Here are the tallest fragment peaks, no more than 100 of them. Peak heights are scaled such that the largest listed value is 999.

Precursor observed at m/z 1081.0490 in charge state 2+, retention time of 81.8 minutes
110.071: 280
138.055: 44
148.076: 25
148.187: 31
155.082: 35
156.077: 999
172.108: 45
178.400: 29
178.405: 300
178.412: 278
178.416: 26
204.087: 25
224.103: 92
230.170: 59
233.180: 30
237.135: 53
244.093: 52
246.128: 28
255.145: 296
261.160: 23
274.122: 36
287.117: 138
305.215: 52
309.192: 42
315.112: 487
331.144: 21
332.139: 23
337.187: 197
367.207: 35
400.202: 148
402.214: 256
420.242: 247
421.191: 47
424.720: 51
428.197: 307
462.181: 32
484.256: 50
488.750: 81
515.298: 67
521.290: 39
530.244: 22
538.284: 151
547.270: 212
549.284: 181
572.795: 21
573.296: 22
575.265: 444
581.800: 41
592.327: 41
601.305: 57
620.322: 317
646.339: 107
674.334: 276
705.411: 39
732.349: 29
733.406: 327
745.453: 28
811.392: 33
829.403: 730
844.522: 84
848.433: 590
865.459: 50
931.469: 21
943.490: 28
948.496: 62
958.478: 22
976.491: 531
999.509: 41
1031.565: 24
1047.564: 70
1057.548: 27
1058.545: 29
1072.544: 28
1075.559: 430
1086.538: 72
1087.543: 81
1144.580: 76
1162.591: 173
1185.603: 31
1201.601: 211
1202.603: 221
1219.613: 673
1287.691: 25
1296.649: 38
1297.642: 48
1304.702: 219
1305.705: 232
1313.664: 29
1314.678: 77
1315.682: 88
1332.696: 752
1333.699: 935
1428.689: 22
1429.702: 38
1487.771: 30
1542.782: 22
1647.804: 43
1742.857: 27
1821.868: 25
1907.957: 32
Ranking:
  (+304.21)-DEALDQVSGIPGC(+57.02)IFVH (99%)
Chemical formula: C89[13C]7H150N22[15N]2O30S
Share of listed intensity explained: 80%
Bonds covered: 15 of 16
Fragment annotation: {"y1": 156.077, "y2": 255.145, "y3": 402.214, "y4": 515.298, "y6": 732.349, "y7": 829.403, "y9": 999.509, "y10": 1086.538, "y11": 1185.603, "y12": 1313.664, "y13": 1428.689, "b1": 420.242, "b2": 549.284, "b3": 620.322, "b4": 733.406, "b5": 848.433, "b6": 976.491, "b7": 1075.559, "b8": 1162.591, "b9": 1219.613, "b10": 1332.696, "y2-H2O": 237.135, "y12-NH3": 1296.649, "b6-H2O": 958.478, "b7-H2O": 1057.548, "b8-H2O": 1144.580, "b9-H2O": 1201.601, "b10-H2O": 1314.678, "b10-NH3": 1315.682, "b14-NH3": 1742.857, "a2": 521.290, "a3": 592.327, "a4": 705.411, "a6": 948.496, "a7": 1047.564, "a10": 1304.702, "p-NH3^2+": 1072.544, "int. PG": 155.082, "int. DQ": 244.093, "int. C(+57.02)I-CO": 246.128, "int. IF": 261.160, "int. C(+57.02)I": 274.122, "int. PGC(+57.02)": 315.112, "int. GC(+57.02)I": 331.144, "int. C(+57.02)IF": 421.191, "int. IPGC(+57.02)": 428.197, "int. PGC(+57.02)IF": 575.265, "int. PGC(+57.02)IFV": 674.334, "H immonium": 110.071, "whole tag": 305.215, "b7-H2O iso1": 1058.545, "y10 iso1": 1087.543, "b9-H2O iso1": 1202.603, "y12-NH3 iso1": 1297.642, "a10 iso1": 1305.705, "b10 iso1": 1333.699}

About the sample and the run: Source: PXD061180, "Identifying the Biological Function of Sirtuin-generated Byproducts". Organism of origin: Homo sapiens. Sample details: strain: HCT116; material: cell lysate; extract: soluble fraction after 48-58 °C heat gradient; multiplexed treatments: water control, O-acetyl-ADP-ribose, ADP-ribose, nicotinamide, NAD, AMP (1 mM each). The peptides result from digestion with trypsin. Acquisition: HCD on Orbitrap Fusion Lumos.